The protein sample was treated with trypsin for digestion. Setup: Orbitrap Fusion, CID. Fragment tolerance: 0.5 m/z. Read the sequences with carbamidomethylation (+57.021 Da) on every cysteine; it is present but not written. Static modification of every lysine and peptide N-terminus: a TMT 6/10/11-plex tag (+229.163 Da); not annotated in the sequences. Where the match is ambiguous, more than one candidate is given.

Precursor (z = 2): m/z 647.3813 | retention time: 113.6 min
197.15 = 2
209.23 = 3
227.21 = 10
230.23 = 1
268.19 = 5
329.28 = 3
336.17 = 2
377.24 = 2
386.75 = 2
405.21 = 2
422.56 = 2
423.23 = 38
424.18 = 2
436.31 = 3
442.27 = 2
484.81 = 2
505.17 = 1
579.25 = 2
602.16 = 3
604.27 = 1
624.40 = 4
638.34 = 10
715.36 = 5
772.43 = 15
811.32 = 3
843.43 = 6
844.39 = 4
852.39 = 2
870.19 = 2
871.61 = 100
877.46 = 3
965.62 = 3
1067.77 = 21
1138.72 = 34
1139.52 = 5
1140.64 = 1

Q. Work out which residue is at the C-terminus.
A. Histidine [H].

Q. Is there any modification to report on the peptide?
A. Negative.

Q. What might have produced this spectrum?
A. VLCLGVPVAH, 0.99

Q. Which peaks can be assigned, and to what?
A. 209.23 (y_2-H2O) | 227.21 (y_2) | 329.28 (b_1) | 405.21 (y_4-H2O) | 423.23 (y_4) | 424.18 (y_4 isotope) | 442.27 (b_2) | 602.16 (b_3) | 638.34 (precursor-H2O 2+) | 715.36 (b_4) | 772.43 (b_5) | 871.61 (b_6) | 965.62 (y_9) | 1067.77 (b_8) | 1138.72 (b_9)

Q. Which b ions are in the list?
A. b1, b2, b3, b4, b5, b6, b8 and b9.